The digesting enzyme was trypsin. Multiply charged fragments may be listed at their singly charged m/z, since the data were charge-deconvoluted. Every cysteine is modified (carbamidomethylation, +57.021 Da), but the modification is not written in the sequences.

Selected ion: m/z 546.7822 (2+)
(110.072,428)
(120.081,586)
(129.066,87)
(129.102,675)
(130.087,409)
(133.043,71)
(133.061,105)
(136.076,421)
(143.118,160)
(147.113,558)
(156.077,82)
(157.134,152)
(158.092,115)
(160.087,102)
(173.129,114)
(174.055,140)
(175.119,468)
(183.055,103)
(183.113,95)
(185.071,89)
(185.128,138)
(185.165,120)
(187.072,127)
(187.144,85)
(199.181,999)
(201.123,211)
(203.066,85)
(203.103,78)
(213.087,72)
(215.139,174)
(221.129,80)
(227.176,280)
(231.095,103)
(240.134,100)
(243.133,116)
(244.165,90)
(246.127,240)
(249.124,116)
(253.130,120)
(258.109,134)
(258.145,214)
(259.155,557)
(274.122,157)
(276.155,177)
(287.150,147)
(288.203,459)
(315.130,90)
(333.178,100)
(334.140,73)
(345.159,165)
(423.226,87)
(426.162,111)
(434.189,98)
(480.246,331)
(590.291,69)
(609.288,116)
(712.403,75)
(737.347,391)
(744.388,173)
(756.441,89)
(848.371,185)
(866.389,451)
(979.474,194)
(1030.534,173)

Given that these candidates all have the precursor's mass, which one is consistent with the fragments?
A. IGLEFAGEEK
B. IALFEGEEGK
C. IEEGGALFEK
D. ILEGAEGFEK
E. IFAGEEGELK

D
The number of matched b and y ions is 3 for A, 4 for B, 5 for C, 9 for D and 2 for E.

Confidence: 99%
Marked peaks:
mz,ion
199.18,a2+
129.10,y1-H2O+
120.08,imm. F
147.11,y1+
866.39,y8+
130.09,y1-NH3+
737.35,y7+
480.25,y4+
227.18,b2+
258.15,y2-H2O+
979.47,y9+
848.37,y8-H2O+
276.16,y2+
258.11,EGA internal
609.29,y5+
315.13,GAEG internal
423.23,y3+
334.14,EGF internal